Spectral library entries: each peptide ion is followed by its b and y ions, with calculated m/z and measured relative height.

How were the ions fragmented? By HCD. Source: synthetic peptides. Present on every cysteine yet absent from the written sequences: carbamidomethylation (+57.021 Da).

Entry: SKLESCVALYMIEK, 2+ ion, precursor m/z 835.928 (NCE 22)
147.113 26 y1
216.134 95 b2
276.155 44 y2
329.218 38 b3
389.239 30 y3
458.261 52 b4
520.280 39 y4
545.293 19 b5
576.292 14 b10^2
683.343 38 y5
698.354 12 b12^2
792.412 27 y13^2
796.427 28 y6
804.392 59 b7
867.464 58 y7
875.429 19 b8
966.533 24 y8
988.513 49 b9
1126.563 35 y9
1151.577 39 b10
1213.596 93 y10
1282.617 30 b11
1342.638 100 y11
1395.701 27 b12
1455.722 99 y12
1524.744 21 b13

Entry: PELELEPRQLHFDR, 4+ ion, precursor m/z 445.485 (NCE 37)
175.119 67 y1
227.103 29 b2
287.640 8 y4^2
290.146 11 y2
340.187 11 b3
356.861 17 y8^3
437.214 45 y3
469.229 13 b4
534.789 100 y8^2
546.788 2 b9^2
574.273 19 y4
582.313 2 b5
599.310 12 y9^2
655.852 35 y10^2
687.357 7 y5
720.373 45 y11^2
776.915 7 y12^2
815.416 8 y6

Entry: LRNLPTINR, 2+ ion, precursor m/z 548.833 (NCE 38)
175.119 61 y1
249.163 1 b4^2
270.192 17 b2
289.162 9 y2
297.690 5 b5^2
300.677 4 y5^2
348.214 2 b6^2
384.235 14 b3
402.246 5 y3
492.291 10 y8^2
497.319 22 b4
503.294 8 y4
594.372 1 b5
600.346 100 y5
695.420 40 b6
713.430 24 y6
808.504 12 b7
827.473 62 y7
922.547 21 b8

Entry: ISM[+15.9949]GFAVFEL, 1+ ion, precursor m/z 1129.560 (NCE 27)
348.159 8 b3
405.180 16 b4
408.213 16 y3
552.249 42 b5
578.318 25 y5
623.286 85 b6
722.354 100 b7
869.423 35 b8
998.465 32 b9

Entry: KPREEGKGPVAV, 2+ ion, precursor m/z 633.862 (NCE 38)
226.155 33 b2
441.743 44 b8^2
490.270 58 b9^2
539.804 76 b10^2
575.322 52 b11^2
640.341 38 b5
697.363 38 b6
825.458 92 b7
882.479 100 b8

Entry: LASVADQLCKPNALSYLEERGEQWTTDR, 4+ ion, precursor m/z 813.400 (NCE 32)
175.119 35 y1
185.128 36 b2
272.160 16 b3
371.229 4 b4
442.266 4 b5
574.776 6 y9^2
639.297 9 y10^2
685.352 8 b7
722.347 4 y18^3
765.045 6 y19^3
818.389 5 y20^3
885.408 23 y14^2
898.770 16 y22^3
937.112 21 y23^3
941.950 13 y15^2
960.791 42 y24^3
977.469 6 y16^2
1022.824 30 y26^3
1034.490 8 y17^2
1046.503 14 y27^3
1083.016 100 y18^2
1147.064 15 y19^2
1148.544 6 y9
1227.079 22 y20^2
1283.621 8 y21^2

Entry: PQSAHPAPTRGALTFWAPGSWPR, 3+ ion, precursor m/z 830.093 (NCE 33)
175.119 4 y1
226.119 14 b2
272.172 4 y2
313.151 9 b3
350.182 4 y6^2
384.188 9 b4
458.251 1 y3
521.247 22 b5
586.302 2 b12^2
602.305 2 y5
618.299 2 b6
642.844 2 b13^2
689.337 1 b7
693.368 2 b14^2
699.357 19 y6
766.902 3 b15^2
770.394 12 y7
859.942 2 b16^2
895.460 4 b17^2
900.471 10 y16^2
935.989 5 y17^2
956.474 7 y8
984.516 100 y18^2
1053.045 15 y19^2
1088.564 5 y20^2
1103.542 4 y9
1132.080 15 y21^2
1196.109 2 y22^2
1204.590 3 y10
1445.732 2 y13

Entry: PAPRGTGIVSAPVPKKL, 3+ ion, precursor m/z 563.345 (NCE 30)
132.102 8 y1
169.097 20 b2
243.176 4 y4^2
260.197 21 y2
319.174 6 b7^2
341.237 55 y6^2
375.716 38 b8^2
376.755 13 y7^2
388.292 2 y3
420.271 12 y8^2
425.251 42 b9^2
468.767 53 b10^2
469.805 5 y9^2
485.345 100 y4
504.285 15 b11^2
552.812 7 b12^2
580.320 3 b6
584.413 7 y5
602.346 3 b13^2
637.342 18 b7
681.466 90 y6
750.426 73 b8
752.503 12 y7
760.470 18 y15^2
778.967 3 b16^2
795.988 4 y16^2
839.535 36 y8
849.494 22 b9
936.526 9 b10
938.603 5 y9
1007.563 21 b11
1203.684 5 b13

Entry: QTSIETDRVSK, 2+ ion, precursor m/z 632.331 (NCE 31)
147.113 14 y1
230.114 36 b2
234.145 19 y2
317.146 8 b3
333.213 4 y3
353.198 1 y6^2
417.719 7 y7^2
430.230 2 b4
474.261 9 y8^2
489.314 26 y4
517.777 18 y9^2
559.272 37 b5
559.278 37 b10^2
568.301 18 y10^2
604.341 16 y5
660.320 1 b6
705.389 61 y6
775.347 1 b7
834.432 100 y7
931.448 3 b8
947.516 32 y8
1030.516 3 b9
1034.548 92 y9
1135.595 16 y10

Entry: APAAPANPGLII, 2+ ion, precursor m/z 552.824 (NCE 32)
132.102 51 y1
169.097 8 b2
240.134 21 b3
245.186 53 y2
311.171 11 b4
408.224 10 b5
479.261 8 b6
512.344 12 y5
593.304 69 b7
747.378 99 b9
860.462 100 b10
973.547 27 b11

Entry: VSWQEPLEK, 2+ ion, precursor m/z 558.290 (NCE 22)
147.113 6 y1
187.108 19 b2
276.155 3 y2
372.200 1 y6^2
373.187 2 b3
389.239 1 y3
465.240 100 y7^2
486.292 18 y4
501.246 6 b4
508.756 21 y8^2
615.335 20 y5
630.288 5 b5
743.393 22 y6
840.425 1 b7
929.473 20 y7
969.468 2 b8
1016.505 14 y8

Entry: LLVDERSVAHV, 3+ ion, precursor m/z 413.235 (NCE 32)
118.086 11 y1
227.175 31 b2
255.145 74 y2
326.182 15 y3
334.696 7 y6^2
399.217 100 y7^2
456.730 48 y8^2
506.265 88 y9^2
512.283 5 y5
562.807 48 y10^2
668.384 5 y6
726.414 7 b6
797.426 10 y7
912.453 31 y8
983.552 1 b9
1011.522 7 y9

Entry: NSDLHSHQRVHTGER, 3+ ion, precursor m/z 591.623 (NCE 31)
175.119 21 y1
202.082 25 b2
317.109 18 b3
427.733 11 y7^2
491.762 12 y8^2
560.292 27 y9^2
567.252 12 b5
603.808 100 y10^2
672.337 88 y11^2
728.879 24 y12^2
786.393 56 y13^2
829.909 23 y14^2

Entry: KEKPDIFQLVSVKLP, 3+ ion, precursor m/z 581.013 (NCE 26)
116.071 98 y1
229.155 29 y2
242.150 2 b4^2
258.145 3 b2
272.179 1 y5^2
299.663 2 b5^2
321.713 6 y6^2
356.205 3 b6^2
357.250 10 y3
378.255 3 y7^2
386.240 8 b3
429.740 11 b7^2
442.284 4 y8^2
456.318 7 y4
493.769 44 b8^2
515.818 2 y9^2
543.350 43 y5
550.311 54 b9^2
598.320 5 b5
599.845 28 b10^2
642.419 37 y6
643.361 14 b11^2
678.400 2 y12^2
692.895 19 b12^2
711.404 12 b6
755.503 21 y7
756.943 43 b13^2
806.969 3 y14^2
813.485 100 b14^2
858.472 11 b7
883.561 6 y8
986.531 10 b8
1099.615 5 b9
1198.683 3 b10
1285.715 1 b11
1384.783 2 b12